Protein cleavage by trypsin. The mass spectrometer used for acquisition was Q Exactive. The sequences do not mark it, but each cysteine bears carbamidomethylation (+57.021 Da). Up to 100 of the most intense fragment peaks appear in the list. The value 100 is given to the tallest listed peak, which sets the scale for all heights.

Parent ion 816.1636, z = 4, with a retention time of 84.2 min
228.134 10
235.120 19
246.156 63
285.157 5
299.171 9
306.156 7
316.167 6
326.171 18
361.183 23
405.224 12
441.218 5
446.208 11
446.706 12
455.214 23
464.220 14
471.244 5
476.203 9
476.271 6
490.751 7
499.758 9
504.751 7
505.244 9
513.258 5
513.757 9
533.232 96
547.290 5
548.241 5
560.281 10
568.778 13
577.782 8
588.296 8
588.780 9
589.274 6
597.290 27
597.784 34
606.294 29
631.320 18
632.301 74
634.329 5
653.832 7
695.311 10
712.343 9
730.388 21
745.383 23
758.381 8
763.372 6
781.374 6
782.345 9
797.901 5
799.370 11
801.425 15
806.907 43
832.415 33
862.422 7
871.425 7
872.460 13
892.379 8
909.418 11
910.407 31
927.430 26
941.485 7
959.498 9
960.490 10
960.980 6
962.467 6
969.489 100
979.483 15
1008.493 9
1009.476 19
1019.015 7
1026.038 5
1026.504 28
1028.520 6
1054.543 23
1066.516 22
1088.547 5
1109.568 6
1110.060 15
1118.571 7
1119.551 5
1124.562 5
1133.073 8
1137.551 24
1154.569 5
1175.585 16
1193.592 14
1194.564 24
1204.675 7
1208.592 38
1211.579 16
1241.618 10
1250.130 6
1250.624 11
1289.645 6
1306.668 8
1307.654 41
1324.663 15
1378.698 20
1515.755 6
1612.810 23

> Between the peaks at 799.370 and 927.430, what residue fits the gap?
For a gap of 128.060, the match is glutamine (Q), with residue mass 128.059.

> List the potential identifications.
1. QALDHFSQVQGLPVEPHAVAASFSLVGDDAR	secure

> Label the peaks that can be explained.
969.489 is y19^2, 533.232 is y5, 632.301 is y6, 246.156 is y2, 806.907 is y16^2, 1307.654 is y13, 1208.592 is y12, 597.784 is b11-NH3^2, 832.415 is y8, 910.407 is b8-NH3, 606.294 is b11^2, 1026.504 is b9, 597.290 is b11-H2O^2, 927.430 is b8, 1137.551 is y11, 1194.564 is b11-NH3, 1612.810 is y16, 455.214 is b8-H2O^2, 745.383 is y7, 1054.543 is y21^2, 361.183 is y3, 1066.516 is y10, 1378.698 is y14, 1009.476 is b9-NH3, 235.120 is int PH, 326.171 is int PVE, 631.320 is int PVEPHA, 1211.579 is b11, 1324.663 is b12, 979.483 is y9, 1110.060 is y22-NH3^2, 464.220 is b8^2, 568.778 is b10-H2O^2, 405.224 is int PHAV, 1250.624 is b24-NH3^2, 909.418 is b8-H2O, 799.370 is b7, 960.490 is y19-H2O^2, 560.281 is int PVEPH, 228.134 is int QV, 695.311 is b6-NH3, 782.345 is b7-NH3, 1008.493 is b9-H2O, 513.757 is b9^2, 712.343 is b6, 505.244 is b9-NH3^2, 299.171 is int QGL, 577.782 is b10^2, 1133.073 is b22-H2O^2, 758.381 is y15^2, 504.751 is b9-H2O^2, 862.422 is y17-H2O^2, 306.156 is int PHA, 653.832 is b12-H2O^2, 1019.015 is b19-NH3^2, 1118.571 is y22^2, 871.425 is y17^2, 1109.568 is y22-H2O^2, 1515.755 is y15, 960.980 is y19-NH3^2, 1250.130 is b24-H2O^2, 1289.645 is y13-H2O, 1119.551 is y11-H2O, 797.901 is y16-H2O^2, 1154.569 is b10, 285.157 is int VQG, 548.241 is b5-NH3, 1026.038 is y20^2

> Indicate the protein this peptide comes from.
Peptidase, M50 family (MXAN_6305, Q1CYU3), residues 304 to 334.